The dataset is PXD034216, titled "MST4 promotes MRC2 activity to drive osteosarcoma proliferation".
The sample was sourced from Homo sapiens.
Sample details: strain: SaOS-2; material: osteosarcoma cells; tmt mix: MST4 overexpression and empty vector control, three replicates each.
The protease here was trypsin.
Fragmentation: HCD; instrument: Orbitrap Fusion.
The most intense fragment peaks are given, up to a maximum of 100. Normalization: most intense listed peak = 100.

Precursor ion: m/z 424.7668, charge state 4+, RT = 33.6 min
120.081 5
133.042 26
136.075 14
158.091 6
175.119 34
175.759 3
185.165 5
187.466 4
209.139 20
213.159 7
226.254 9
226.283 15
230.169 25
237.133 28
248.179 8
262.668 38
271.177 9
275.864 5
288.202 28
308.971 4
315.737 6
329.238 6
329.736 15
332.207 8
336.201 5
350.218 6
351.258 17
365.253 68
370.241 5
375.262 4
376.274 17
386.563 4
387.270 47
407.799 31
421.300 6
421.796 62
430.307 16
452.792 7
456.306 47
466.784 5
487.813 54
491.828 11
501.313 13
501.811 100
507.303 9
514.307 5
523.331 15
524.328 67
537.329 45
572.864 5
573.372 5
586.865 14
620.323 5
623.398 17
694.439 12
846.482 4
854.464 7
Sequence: (+229.16)-K(+229.16)AALC(+57.02)AVHVIR (confident)
Modifications: a TMT 6/10/11-plex tag on the N-terminus, a TMT 6/10/11-plex tag on K1 and carbamidomethylation on C5
Molecular formula: C70[13C]8H136N20[15N]2O17S
Calculated monoisotopic mass: 1695.0384 Da
Mass error: -0.2 ppm
Cleavages seen: 9 of 10
Stretches of unproven order: K1-A2
Assigned peaks: 501.81 b(5)++, 365.25 b(3)++, 524.33 y(4), 421.80 b(4)++, 387.27 y(3), 537.33 b(6)++, 262.67 y(4)++, 175.12 y(1), 288.20 y(2), 237.13 internal VH, 133.04 C(cam) immonium, 230.17 intact tag, 209.14 internal VH-CO, 623.40 y(5), 329.74 b(2)++, 586.87 b(7)++, 694.44 y(6), 507.30 y(4)-NH3, 271.18 y(2)-NH3, 854.46 y(7), 213.16 internal VI, 158.09 y(1)-NH3, 350.22 internal HVI, 370.24 y(3)-NH3, 185.17 internal VI-CO, 336.20 internal VHV